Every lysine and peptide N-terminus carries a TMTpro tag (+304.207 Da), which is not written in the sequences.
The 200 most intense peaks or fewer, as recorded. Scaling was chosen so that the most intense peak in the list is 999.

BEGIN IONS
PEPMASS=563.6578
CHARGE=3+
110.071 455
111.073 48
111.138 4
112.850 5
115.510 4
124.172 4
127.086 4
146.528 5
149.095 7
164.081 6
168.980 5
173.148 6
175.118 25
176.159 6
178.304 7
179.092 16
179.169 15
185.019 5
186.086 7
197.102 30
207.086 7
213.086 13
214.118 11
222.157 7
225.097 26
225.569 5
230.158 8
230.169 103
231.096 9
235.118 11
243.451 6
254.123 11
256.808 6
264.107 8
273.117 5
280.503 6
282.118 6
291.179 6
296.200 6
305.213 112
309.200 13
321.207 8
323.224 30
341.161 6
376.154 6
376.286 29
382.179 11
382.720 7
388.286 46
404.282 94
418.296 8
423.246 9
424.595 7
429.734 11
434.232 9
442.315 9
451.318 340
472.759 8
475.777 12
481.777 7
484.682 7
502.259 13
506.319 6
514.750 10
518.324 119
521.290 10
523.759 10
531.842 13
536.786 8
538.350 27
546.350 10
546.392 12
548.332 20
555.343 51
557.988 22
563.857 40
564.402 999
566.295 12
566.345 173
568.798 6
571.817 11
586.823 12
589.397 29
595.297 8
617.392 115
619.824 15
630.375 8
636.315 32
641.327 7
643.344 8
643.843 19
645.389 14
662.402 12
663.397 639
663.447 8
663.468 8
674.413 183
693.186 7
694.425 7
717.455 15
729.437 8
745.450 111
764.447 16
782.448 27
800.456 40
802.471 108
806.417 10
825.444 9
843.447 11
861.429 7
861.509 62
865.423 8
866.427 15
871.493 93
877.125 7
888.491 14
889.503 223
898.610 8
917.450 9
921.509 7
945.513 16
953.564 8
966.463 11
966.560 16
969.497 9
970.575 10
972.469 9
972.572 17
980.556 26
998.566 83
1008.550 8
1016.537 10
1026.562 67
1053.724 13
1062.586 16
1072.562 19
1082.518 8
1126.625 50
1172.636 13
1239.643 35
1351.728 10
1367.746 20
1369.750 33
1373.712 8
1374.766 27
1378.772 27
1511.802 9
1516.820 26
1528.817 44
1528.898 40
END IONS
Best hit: VNVGAGSHPN[+0.9840]K
How sure: very high
Other candidates: n/a
Theoretical neutral mass: 1687.9503 Da
Explained intensity: 57%
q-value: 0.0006
Source protein: Filamin-A (Flna, Q8BTM8)
Position in protein: 761-771
Annotation:
451.32: y1
566.35: y2
663.40: y3
800.46: y4
472.76: y6++
1072.56: y8
536.79: y8++
643.34: y10++
404.28: b1
518.32: b2
617.39: b3
674.41: b4
745.45: b5
802.47: b6
889.50: b7
1026.56: b8
619.82: b10++
548.33: y2-H2O
645.39: y3-H2O
782.45: y4-H2O
871.49: b7-H2O
1008.55: b8-H2O
376.29: a1
589.40: a3
717.46: a5
861.51: a7
998.57: a8
186.09: internal GAG
197.10: internal SH-CO
207.09: internal SH-H2O
213.09: internal PN[+0.9840]
214.12: internal NV
225.10: internal SH
235.12: internal HP
264.11: internal GSH-H2O
273.12: internal GAGS
282.12: internal GSH
110.07: imm. H
305.21: tag ion
111.07: imm. H M+1

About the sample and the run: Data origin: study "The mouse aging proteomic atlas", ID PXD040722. The specimen is from Mus musculus. Recorded for this sample: strain: C57BL/6J; genotype: wild type; mixed in run: ages 6, 15, 24 and 30 months. The protein sample was treated with trypsin for digestion. The mass spectrometer used for acquisition was Orbitrap Fusion Lumos.